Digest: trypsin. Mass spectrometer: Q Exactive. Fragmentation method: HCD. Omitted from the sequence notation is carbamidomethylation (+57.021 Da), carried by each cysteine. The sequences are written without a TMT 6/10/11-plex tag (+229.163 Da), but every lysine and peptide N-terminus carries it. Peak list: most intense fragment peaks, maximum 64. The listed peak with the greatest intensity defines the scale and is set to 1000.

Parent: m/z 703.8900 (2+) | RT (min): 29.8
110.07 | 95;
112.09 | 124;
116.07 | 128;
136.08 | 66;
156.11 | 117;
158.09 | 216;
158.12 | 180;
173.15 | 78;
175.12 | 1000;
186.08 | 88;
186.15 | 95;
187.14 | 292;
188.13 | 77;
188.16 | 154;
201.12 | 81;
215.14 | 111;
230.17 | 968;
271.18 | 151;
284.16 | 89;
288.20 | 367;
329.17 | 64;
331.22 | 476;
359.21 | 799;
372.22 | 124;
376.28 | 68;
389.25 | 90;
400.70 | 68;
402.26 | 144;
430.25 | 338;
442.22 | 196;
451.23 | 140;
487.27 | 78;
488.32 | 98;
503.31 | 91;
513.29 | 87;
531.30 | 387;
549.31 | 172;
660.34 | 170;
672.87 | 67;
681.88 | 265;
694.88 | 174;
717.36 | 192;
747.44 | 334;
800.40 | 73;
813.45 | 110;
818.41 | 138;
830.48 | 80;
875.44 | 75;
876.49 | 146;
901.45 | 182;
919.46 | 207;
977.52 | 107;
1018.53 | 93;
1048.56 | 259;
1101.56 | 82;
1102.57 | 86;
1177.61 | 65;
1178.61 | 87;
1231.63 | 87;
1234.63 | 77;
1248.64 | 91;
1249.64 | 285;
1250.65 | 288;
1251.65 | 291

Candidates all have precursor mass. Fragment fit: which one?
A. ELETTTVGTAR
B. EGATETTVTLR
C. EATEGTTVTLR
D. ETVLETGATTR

C, which is EATEGTTVTLR.

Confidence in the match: 0.99
Assigned peaks: {"y1+": 175.12, "y2+": 288.20, "y3+": 389.25, "y4+": 488.32, "y7+": 747.44, "y8+": 876.49, "y9+": 977.52, "y10+": 1048.56, "b1+": 359.21, "b2+": 430.25, "b3+": 531.30, "b4+": 660.34, "b5+": 717.36, "b6+": 818.41, "b7+": 919.46, "b8+": 1018.53, "y1-NH3+": 158.09, "y2-NH3+": 271.18, "y3-NH3+": 372.22, "b3-H2O+": 513.29, "b6-H2O+": 800.40, "b7-H2O+": 901.45, "b9-H2O+": 1101.56, "a1+": 331.22, "a2+": 402.26, "a3+": 503.31, "p-H2O++": 694.88, "internal TL-CO": 187.14, "internal TV": 201.12, "internal TL": 215.14, "R-NH3 immonium": 112.09, "whole tag": 230.17, "b9-H2O+ M+1": 1102.57}